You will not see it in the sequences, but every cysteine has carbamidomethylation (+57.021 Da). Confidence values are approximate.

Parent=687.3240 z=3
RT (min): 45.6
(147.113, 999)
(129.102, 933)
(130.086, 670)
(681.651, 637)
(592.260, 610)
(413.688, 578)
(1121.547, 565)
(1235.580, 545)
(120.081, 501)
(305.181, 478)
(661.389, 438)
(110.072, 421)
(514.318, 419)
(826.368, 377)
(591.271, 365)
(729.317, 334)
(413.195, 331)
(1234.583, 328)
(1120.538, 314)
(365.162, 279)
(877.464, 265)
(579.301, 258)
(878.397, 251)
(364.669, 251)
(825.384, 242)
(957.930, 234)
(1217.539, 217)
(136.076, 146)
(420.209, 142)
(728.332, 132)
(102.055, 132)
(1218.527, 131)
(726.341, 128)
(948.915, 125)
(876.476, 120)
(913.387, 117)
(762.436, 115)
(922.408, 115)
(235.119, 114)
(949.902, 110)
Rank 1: RIMLFTN[Deamidated]EDNPHGNDSAK
Probability: 55%
Next best: RIMLFTNEDNPHGN[Deamidated]DSAK (25%); RIMLFTNEDN[Deamidated]PHGNDSAK (20%)
The peaks do not settle the modification site.
Species: Homo sapiens; Observed mass: 2058.950 Da
Labelled peaks under the best match: 147.11 [y1+ +K]; 305.18 [y3+ +SA]; 420.21 [y4+ +D]; 591.27 [y6+ +GN]; 728.33 [y7+ +H]; 364.67 [y7++]; 825.38 [y8+ +P]; 413.20 [y8++]; 592.26 [y11++ +EDN]; 514.32 [b4+]; 661.39 [b5+ +F]; 762.44 [b6+ +T]; 877.46 [b7+ +N[Deamidated]]; 1121.55 [b9+ +ED]; 1235.58 [b10+ +N]; 878.40 [b15++]; 129.10 [y1-H2O+]; 130.09 [y1-NH3+]; 922.41 [y9-NH3+]; 1217.54 [b10-H2O+]; 1218.53 [b10-NH3+]; 726.34 [b12-H2O++]; 913.39 [b16-NH3++]; 948.92 [b17-NH3++]; 681.65 [precursor-NH3+++]; 235.12 [int. PH]; 102.06 [immonium E]; 110.07 [immonium H]; 120.08 [immonium F]

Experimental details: The sample analysed here came from Homo sapiens. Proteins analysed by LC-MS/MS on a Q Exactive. The sample: method: Q Exactive, LC-MS/MS. The proteins had been digested by trypsin. How were the ions fragmented? By HCD.